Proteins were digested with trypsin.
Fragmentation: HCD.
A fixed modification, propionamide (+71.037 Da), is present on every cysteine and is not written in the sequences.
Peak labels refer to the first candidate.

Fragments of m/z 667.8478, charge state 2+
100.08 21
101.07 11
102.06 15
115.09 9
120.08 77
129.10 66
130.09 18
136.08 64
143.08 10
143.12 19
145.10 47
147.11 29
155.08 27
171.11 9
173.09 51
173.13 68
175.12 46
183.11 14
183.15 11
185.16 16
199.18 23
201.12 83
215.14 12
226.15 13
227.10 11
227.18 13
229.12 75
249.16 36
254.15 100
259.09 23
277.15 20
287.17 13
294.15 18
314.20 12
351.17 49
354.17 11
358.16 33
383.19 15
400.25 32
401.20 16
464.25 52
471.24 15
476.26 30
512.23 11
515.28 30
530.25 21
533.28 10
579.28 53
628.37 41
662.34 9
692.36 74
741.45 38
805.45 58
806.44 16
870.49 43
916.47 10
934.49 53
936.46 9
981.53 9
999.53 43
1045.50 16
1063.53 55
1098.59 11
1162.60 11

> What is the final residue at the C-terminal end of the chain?
Lysine, written K.

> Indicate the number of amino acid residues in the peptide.
Residues: 12.

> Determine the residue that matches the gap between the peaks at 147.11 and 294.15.
The gap equals 147.04 and corresponds to methionine (M) with oxidation, which has a residue mass of 147.04.

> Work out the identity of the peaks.
147.11 [y1]; 294.15 [y2]; 351.17 [y3]; 464.25 [y4]; 579.28 [y5]; 692.36 [y6]; 805.45 [y7]; 934.49 [y8]; 1063.53 [y9]; 1162.60 [y10]; 173.09 [b2]; 401.20 [b4]; 530.25 [b5]; 129.10 [y1-H2O]; 130.09 [y1-NH3]; 287.17 [y3-CH4SO]; 400.25 [y4-CH4SO]; 515.28 [y5-CH4SO]; 628.37 [y6-CH4SO]; 741.45 [y7-CH4SO]; 870.49 [y8-CH4SO]; 999.53 [y9-CH4SO]; 155.08 [b2-H2O]; 254.15 [b3-H2O]; 383.19 [b4-H2O]; 512.23 [b5-H2O]; 145.10 [a2]; 143.12 [int(LG-CO)]; 171.11 [int(LG)]; 173.13 [int(TV-CO)]; 183.11 [int(TV-H2O)]; 199.18 [int(II-CO)]; 201.12 [int(TV)]; 227.18 [int(II)]; 229.12 [int(VE)]; 259.09 [int(EE)]; 358.16 [int(VEE)]; 471.24 [int(VEEI)]; 102.06 [immonium E]

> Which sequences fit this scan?
ATVEEIIDLGM(ox)K
Chance of being right: 99%

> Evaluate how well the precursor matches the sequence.
With a calculated m/z of 667.8472, the error comes to +0.8 ppm.

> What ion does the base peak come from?
The ion at m/z 254.15 is b3-H2O, corresponding to the first 3 residues (ATV), charge 1+ after loss of water.